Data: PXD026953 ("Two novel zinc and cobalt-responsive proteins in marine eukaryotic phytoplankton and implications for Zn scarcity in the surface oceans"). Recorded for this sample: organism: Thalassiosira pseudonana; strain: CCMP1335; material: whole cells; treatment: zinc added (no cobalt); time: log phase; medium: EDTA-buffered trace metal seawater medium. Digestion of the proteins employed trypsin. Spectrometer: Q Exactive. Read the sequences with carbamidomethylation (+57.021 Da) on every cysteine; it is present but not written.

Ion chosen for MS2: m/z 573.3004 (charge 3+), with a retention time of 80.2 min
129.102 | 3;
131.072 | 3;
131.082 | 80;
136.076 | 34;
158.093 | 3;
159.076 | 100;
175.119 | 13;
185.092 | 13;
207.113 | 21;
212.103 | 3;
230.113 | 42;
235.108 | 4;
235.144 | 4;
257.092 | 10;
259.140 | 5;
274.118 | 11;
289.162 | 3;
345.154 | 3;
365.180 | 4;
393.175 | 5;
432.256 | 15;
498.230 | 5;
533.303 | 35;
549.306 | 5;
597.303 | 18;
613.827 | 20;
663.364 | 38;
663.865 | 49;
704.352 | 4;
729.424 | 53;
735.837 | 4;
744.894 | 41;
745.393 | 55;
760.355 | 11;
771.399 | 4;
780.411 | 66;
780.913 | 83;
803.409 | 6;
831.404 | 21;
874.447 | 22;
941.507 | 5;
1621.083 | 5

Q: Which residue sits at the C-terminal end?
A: Arginine [R].

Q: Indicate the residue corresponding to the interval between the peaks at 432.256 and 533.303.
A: The spacing of 101.047 matches threonine (T), whose residue mass is 101.048.

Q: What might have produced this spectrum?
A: {"SAAYVERPDPVTGVTR": "99%"}

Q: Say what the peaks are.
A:
b2 159.076
y14^2 iso1 780.913
a2 131.082
y14^2 780.411
y13^2 iso1 745.393
y7 729.424
y12^2 iso1 663.865
b3 230.113
y13^2 744.894
y12^2 663.364
y5 533.303
imm. Y 136.076
b8 874.447
int AY-CO 207.113
y11^2 613.827
y4 432.256
y1 175.119
b7-NH3 760.355
int ERPD 498.230
y9 941.507
y2-NH3 259.140
b4 393.175
y10^2 549.306
int AY 235.108
y14-H2O^2 771.399
a4 365.180
y1-NH3 158.093
b3-H2O 212.103

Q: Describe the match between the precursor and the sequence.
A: Expected m/z 573.3004; deviation -0.1 ppm.

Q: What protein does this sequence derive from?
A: Acetyl-coa carboxylase (ACC, B5YMF5, Thalassiosira pseudonana), residues 1344 to 1359.

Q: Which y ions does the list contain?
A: y1, y4, y5, y7, y9, y10, y11, y12, y13 and y14.